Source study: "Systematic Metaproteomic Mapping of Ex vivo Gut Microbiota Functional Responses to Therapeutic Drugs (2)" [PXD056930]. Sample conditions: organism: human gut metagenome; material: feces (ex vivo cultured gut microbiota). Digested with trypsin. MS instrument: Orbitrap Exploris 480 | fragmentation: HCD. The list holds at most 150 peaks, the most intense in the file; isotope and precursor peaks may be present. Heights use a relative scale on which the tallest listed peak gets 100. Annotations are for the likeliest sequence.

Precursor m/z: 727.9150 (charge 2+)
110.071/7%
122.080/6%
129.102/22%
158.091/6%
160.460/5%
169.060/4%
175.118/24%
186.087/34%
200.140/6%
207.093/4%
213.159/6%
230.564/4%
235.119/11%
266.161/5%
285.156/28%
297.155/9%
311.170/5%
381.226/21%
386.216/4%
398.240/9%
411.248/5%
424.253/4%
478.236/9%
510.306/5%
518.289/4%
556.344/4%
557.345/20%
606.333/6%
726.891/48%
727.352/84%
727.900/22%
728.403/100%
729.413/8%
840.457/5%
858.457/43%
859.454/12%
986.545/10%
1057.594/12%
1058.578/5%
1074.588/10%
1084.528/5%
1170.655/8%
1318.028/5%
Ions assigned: y3 +PHK at 381.23 | y4 +H at 518.29 | y8 at 858.46 | y9 +K at 986.55 | y10 +A at 1057.59 | y11 +L at 1170.66 | b2 +GQ at 186.09 | b3 +V at 285.16 | b4 +L at 398.24 | b11 at 1074.59 | y1-18 at 129.10 | y2-18 at 266.16 | y8-18 at 840.46 | b2-17 at 169.06 | a2 at 158.09 | AK internal at 200.14 | VL internal at 213.16 | HP internal at 235.12 | H immonium at 110.07 | y8 13C at 859.45
Candidates:
1. GQVLAKPGSVHPHK (0.99)
Formula: C65H107N21O17
Monoisotopic mass: 1453.8154 Da
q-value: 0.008
Stretches of unproven order: G1-Q2, P7-V10, P12-K14